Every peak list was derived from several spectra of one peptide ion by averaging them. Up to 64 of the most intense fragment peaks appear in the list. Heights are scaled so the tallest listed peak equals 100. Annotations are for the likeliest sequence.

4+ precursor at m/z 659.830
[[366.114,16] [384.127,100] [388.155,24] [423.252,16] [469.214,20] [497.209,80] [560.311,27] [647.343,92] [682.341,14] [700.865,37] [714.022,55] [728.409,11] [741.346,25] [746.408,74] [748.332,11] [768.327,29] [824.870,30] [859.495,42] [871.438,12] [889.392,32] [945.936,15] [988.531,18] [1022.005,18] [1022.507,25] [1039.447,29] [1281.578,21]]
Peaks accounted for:
- y3, 423.25
- y4, 560.31
- y5, 647.34
- y6, 746.41
- y7, 859.50
- y8, 988.53
- y12++, 700.87
- y15++, 871.44
- y18++, 1022.01
- y19+++, 714.02
- b3, 384.13
- b4, 497.21
- b7, 748.33
- b14++, 768.33
- b15++, 824.87
- b16++, 889.39
- b17++, 945.94
- b3-H2O, 366.11
- a4, 469.21
- internal-SHY, 388.16
- y18++ isotope, 1022.51
Putative IDs:
1) DMHLPPGFGFHPSDIELVSHYLK | almost certain
Modifications: none; Formula: C123H178N30O33S; Monoisotopic mass: 2635.2893 Da

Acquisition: The origin of the sample is Zea mays. Fragmentation was carried out by CID.